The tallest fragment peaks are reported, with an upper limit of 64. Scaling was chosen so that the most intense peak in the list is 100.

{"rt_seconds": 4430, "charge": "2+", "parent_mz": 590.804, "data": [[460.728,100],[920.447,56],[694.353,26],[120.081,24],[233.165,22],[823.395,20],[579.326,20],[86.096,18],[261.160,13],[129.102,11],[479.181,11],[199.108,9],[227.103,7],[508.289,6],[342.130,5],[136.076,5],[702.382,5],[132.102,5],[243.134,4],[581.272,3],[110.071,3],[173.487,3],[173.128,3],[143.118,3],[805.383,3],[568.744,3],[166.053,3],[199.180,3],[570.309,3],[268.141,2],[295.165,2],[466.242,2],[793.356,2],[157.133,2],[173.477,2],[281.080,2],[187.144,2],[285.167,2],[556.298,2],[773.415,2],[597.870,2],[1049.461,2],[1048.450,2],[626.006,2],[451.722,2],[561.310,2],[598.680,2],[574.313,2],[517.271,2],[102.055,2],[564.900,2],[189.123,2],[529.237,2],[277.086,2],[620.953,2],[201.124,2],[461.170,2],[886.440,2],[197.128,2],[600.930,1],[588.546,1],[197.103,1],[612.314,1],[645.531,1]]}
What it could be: {"FLPEDAGRYL": 0.99}
Formula: C55H81N13O16 | Theoretical neutral mass: 1179.5924 Da | Matched intensity: 76% | Cleavages seen: 8 of 9 | Organism: Homo sapiens | Measured neutral mass: 1179.593 Da | Order not shown by the fragments: G7-R8
Ion assignments: imm(L/I) 86.096 | imm(E) 102.055 | imm(F) 120.081 | y1 132.102 | imm(Y) 136.076 | internal-PE-CO 199.108 | internal-PE 227.103 | a2 233.165 | b2 261.160 | internal-AGR 285.167 | y2 295.165 | internal-PED 342.130 | y8-H2O++ 451.722 | y8++ 460.728 | y4 508.289 | y9++ 517.271 | y5 579.326 | y6 694.353 | y7-H2O 805.383 | y7 823.395 | b8 886.440 | y8 920.447

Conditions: The specimen is from Homo sapiens. Experimental condition: run type: fraction series; strain: SK-N-MC expressing HLA-A*02:01; material: cells; health: Ewing sarcoma; treatment: interferon gamma; dose: 100 IU/mL; time: 24 h; extract: HLA class I peptides (bb7.2 immunoprecipitation); fraction: 3. Digestion: none; peptides measured without protease treatment. For these measurements the instrument was Orbitrap Fusion and fragmentation was done by HCD.